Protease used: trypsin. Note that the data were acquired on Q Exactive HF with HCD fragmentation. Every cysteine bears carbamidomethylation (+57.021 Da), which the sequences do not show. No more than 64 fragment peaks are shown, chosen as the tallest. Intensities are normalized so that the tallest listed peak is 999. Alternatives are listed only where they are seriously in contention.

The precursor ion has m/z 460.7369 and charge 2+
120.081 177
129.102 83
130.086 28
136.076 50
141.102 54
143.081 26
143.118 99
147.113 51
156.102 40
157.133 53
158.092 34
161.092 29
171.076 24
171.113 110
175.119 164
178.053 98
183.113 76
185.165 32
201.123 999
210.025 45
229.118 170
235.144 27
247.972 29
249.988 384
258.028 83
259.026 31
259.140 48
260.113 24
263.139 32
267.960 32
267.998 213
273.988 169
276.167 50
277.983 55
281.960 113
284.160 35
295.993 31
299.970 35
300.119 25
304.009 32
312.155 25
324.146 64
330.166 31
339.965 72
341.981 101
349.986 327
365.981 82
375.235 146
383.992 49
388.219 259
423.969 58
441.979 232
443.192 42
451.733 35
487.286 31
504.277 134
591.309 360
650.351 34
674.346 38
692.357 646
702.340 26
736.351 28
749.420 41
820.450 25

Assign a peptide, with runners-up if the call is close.
1) DLTSEVTR (confidence 0.99)

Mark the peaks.
201.123: a2 | 692.357: y6 | 591.309: y5 | 229.118: b2 | 175.119: y1 | 375.235: y3 | 504.277: y4 | 276.167: y2 | 259.140: y2-NH3 | 674.346: y6-H2O | 451.733: precursor-H2O²⁺ | 158.092: y1-NH3 | 330.166: b3 | 312.155: b3-H2O

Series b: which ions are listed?
b2 and b3.

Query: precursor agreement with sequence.
With a calculated m/z of 460.7378, the error comes to -2.0 ppm.

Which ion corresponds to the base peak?
It is a2 at m/z 201.123: the first 2 residues (DL), charge 1+, minus CO.